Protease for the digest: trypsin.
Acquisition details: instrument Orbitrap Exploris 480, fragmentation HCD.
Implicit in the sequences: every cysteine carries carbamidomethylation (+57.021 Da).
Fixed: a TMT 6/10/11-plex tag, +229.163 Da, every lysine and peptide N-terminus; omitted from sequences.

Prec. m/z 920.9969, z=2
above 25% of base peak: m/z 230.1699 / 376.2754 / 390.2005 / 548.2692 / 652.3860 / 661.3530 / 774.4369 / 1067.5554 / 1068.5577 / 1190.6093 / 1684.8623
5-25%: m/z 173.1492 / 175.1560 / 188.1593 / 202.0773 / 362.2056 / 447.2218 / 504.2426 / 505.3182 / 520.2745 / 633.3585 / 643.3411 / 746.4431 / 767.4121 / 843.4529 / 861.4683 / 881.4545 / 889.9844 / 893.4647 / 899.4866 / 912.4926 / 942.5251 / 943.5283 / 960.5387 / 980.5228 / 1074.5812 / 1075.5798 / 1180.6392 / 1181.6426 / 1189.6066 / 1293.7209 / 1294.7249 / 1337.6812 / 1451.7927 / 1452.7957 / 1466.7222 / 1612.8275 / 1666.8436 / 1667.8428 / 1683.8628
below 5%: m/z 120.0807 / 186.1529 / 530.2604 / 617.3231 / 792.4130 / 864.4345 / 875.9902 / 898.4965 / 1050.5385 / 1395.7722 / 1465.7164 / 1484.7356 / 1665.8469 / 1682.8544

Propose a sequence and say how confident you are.
CGTIISVNDFEK, probability 0.99

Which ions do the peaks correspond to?
376.2754 y1+ | 505.3182 y2+ | 652.3860 y3+ | 767.4121 y4+ | 881.4545 y5+ | 980.5228 y6+ | 1067.5554 y7+ | 1180.6392 y8+ | 1293.7209 y9+ | 1451.7927 y11+ | 390.2005 b1+ | 447.2218 b2+ | 548.2692 b3+ | 661.3530 b4+ | 774.4369 b5+ | 861.4683 b6+ | 960.5387 b7+ | 1074.5812 b8+ | 1189.6066 b9+ | 1465.7164 b11+ | 864.4345 y5-NH3+ | 1050.5385 y7-NH3+ | 530.2604 b3-H2O+ | 643.3411 b4-H2O+ | 843.4529 b6-H2O+ | 942.5251 b7-H2O+ | 362.2056 a1+ | 520.2745 a3+ | 633.3585 a4+ | 746.4431 a5+ | 120.0807 immonium F | 230.1699 tag ion | 943.5283 b7-H2O+ isotope | 1068.5577 y7+ isotope | 1075.5798 b8+ isotope | 1181.6426 y8+ isotope | 1190.6093 b9+ isotope

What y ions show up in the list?
y1, y2, y3, y4, y5, y6, y7, y8, y9 and y11.